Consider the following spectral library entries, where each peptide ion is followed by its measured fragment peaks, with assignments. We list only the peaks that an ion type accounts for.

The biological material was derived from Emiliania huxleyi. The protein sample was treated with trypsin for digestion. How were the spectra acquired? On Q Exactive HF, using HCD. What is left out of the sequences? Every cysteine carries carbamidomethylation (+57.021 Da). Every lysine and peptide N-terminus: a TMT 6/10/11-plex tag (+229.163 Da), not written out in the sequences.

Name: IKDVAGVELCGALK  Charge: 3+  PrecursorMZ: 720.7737
133.043 3 C(cam) immonium
230.170 100 tag ion
289.096 8 CGA internal
315.259 6 a1
343.254 9 b1
350.760 4 b2^2
376.276 51 y1
408.273 78 b3^2
457.807 14 b4^2
489.360 20 y2
493.326 16 b5^2
521.837 35 b6^2
560.397 7 y3
571.371 13 b7^2
617.419 18 y4
635.892 34 b8^2
692.434 5 b9^2
777.449 10 y5
815.539 7 b3
890.532 4 y6
1019.583 3 y7
1042.666 5 b6
Estimated confidence: high

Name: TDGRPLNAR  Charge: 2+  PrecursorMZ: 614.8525
112.087 13 R-NH3 immonium
157.109 11 y1-H2O
158.093 27 y1-NH3
175.119 79 y1
183.149 21 PL-CO internal
186.088 8 NA internal
211.144 12 PL internal
214.130 14 GR internal
230.170 100 tag ion
246.156 13 y2
285.672 7 y5^2
303.223 9 a1
325.187 20 PLN internal
330.187 6 b4^2
331.218 19 b1
343.173 10 y3-NH3
370.201 17 b5-NH3^2
392.233 50 y7^2
396.224 12 PLNA internal
446.245 79 b2
492.278 7 b7^2
503.267 6 b3
527.796 12 b8^2
553.309 9 y5-NH3
570.336 46 y5
605.847 17 precursor-H2O^2
606.339 37 precursor-NH3^2
642.341 28 b4-NH3
766.432 14 y7-NH3
783.459 6 y7
Estimated confidence: high

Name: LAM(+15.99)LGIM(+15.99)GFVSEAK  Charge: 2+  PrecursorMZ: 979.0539
120.081 6 F immonium
230.171 100 tag ion
315.260 28 a1
343.255 42 b1
376.276 24 y1
386.297 4 a2
414.292 37 b2
447.313 23 y2
497.329 24 b3-CH4SO
558.346 1 y3-H2O
561.328 6 b3
576.356 6 y3
610.413 10 b4-CH4SO
663.388 10 y4
667.435 14 b5-CH4SO
674.410 1 b4
762.456 4 y5
780.518 5 b6-CH4SO
909.523 1 y6
947.049 3 precursor-CH4SO^2
966.547 8 y7
1049.582 4 y8-CH4SO
1219.686 1 y10-CH4SO
Estimated confidence: high